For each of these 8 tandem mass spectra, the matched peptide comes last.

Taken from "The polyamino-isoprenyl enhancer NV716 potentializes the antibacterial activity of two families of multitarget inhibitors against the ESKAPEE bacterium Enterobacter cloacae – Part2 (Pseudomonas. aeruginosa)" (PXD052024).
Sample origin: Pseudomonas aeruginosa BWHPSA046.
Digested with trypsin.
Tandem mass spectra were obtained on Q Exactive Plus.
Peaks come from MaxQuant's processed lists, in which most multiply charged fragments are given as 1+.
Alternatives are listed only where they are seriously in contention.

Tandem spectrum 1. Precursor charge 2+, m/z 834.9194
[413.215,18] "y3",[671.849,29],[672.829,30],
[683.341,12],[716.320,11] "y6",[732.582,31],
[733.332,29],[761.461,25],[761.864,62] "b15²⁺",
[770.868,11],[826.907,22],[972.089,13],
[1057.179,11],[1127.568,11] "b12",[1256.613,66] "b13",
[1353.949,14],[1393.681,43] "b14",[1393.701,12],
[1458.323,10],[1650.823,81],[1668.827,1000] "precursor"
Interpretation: RAQPVSAGSVSSEHEK
Confidence: high, 90%
Error: +0.9 ppm
Share of listed intensity explained: 79%
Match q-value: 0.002
Neutral mass: 1667.824 Da

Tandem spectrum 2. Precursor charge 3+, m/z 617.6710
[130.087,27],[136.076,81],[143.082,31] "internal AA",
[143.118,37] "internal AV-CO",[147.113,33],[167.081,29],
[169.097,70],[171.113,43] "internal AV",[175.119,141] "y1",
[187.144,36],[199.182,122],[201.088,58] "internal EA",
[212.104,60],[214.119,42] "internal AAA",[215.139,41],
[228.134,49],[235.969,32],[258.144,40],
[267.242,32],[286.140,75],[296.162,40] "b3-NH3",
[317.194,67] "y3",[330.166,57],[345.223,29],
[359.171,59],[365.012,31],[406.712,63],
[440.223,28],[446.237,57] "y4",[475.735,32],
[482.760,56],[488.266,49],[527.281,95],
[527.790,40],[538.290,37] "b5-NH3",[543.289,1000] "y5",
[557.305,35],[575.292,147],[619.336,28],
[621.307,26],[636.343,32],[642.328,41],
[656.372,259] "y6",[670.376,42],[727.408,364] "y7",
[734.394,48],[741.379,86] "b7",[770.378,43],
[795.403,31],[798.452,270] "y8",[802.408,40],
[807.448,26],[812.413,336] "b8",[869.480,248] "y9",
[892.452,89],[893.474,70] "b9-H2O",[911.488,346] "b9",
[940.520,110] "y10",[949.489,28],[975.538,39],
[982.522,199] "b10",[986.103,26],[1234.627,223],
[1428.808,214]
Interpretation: QALLEGEAVAAAALPEAAR
Confidence: very high, 99%
Error: +0.8 ppm
Share of listed intensity explained: 61%
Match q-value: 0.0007
Neutral mass: 1849.991 Da

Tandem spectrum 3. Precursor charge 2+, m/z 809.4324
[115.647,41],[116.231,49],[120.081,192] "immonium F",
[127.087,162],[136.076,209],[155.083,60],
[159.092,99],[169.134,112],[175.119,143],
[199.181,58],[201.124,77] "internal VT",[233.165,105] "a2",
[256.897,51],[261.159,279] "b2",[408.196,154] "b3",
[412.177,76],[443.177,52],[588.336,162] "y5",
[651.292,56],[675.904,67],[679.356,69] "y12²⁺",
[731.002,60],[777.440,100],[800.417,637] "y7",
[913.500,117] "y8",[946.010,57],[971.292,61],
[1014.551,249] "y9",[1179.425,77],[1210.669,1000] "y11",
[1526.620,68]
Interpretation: FLM[+15.9949]PVTIPDAQLEK
Confidence: high, 90%
Error: +1.2 ppm
Share of listed intensity explained: 65%
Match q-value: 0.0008
Protein's organism: Pseudomonas aeruginosa
Neutral mass: 1616.850 Da

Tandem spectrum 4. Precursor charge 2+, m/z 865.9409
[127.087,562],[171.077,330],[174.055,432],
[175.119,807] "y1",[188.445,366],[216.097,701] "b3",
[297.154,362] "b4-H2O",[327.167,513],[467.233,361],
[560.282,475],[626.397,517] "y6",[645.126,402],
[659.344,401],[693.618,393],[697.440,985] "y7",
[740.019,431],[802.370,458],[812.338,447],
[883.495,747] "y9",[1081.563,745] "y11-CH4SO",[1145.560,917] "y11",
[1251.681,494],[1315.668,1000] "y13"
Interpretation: GASVTGIDM[+15.9949]GEAPLAVAR
Confidence: high, 90%
Error: +0.2 ppm
Share of listed intensity explained: 53%
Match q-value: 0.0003
Protein's organism: Pseudomonas aeruginosa
Neutral mass: 1729.867 Da

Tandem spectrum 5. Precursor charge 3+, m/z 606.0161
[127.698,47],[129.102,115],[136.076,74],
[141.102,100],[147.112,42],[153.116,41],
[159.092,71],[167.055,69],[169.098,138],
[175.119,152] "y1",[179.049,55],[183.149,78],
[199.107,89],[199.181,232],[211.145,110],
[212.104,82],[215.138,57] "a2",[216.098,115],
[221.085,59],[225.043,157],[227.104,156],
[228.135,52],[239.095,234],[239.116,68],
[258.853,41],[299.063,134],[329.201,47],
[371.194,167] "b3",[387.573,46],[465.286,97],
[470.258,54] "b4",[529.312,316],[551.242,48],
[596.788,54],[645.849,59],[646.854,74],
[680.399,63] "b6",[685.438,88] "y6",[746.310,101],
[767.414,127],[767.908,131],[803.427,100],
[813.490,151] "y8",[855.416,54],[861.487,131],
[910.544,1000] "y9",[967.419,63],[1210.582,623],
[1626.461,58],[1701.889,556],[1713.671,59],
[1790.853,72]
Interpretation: IEQVPLPEPGAGQVLLR
Confidence: high, 90%
Error: +0.6 ppm
Share of listed intensity explained: 25%
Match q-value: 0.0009
Neutral mass: 1815.026 Da

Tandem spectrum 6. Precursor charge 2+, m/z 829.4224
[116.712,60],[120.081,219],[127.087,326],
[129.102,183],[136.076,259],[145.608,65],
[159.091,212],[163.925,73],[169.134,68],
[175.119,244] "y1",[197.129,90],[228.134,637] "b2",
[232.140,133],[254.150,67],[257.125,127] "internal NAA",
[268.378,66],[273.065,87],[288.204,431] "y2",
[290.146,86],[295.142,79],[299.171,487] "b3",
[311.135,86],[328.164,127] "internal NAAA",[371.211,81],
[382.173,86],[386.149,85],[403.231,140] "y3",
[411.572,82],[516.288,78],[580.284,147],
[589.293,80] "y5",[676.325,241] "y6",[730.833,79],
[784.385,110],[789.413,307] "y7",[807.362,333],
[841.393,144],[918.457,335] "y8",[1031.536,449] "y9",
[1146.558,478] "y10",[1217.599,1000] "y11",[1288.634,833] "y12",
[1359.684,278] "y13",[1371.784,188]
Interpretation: LNAAAADLELSADDLR
Confidence: very high, 99%
Error: -1.0 ppm
Share of listed intensity explained: 63%
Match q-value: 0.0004
Neutral mass: 1656.830 Da

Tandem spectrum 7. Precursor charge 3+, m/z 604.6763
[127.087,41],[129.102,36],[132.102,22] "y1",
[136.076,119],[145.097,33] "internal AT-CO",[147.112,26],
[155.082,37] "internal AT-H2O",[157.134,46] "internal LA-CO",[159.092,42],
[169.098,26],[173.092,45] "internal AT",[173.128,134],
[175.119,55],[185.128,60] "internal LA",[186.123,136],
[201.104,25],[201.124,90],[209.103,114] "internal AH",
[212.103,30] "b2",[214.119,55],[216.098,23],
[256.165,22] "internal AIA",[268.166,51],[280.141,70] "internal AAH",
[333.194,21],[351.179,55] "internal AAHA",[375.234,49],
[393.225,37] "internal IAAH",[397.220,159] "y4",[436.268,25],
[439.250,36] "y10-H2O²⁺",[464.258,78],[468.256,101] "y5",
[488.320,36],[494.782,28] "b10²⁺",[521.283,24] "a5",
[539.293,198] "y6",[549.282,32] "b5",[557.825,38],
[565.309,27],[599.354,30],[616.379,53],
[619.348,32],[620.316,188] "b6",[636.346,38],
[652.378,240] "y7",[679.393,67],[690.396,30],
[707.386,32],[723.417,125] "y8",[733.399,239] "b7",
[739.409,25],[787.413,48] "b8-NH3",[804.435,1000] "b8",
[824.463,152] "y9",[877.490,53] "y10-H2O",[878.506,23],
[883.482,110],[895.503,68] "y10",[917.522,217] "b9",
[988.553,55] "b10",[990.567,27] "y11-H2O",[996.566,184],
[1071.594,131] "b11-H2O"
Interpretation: NPSHLAIAIATAIAAHAGL
Confidence: very high, 99%
Error: +0.9 ppm
Share of listed intensity explained: 68%
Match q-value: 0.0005
Neutral mass: 1811.007 Da

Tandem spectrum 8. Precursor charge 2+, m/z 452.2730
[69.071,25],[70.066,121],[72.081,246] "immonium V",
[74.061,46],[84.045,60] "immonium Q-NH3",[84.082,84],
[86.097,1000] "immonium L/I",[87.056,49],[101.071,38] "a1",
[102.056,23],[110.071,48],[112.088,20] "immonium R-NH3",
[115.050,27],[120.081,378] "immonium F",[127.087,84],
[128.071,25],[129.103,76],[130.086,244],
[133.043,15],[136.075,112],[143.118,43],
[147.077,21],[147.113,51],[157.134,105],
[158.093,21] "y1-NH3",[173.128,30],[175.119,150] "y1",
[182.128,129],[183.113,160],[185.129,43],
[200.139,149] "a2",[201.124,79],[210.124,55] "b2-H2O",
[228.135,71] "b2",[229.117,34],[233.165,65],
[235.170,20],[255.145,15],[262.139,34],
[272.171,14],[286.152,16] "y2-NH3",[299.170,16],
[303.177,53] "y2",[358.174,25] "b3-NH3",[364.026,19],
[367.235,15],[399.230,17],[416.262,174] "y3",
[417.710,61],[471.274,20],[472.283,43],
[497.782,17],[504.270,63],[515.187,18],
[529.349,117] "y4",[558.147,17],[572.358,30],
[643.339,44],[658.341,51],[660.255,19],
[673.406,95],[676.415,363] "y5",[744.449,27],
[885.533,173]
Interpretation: QVFLLQR
Confidence: very high, 98%
Error: -2.6 ppm
Share of listed intensity explained: 53%
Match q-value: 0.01
Neutral mass: 902.531 Da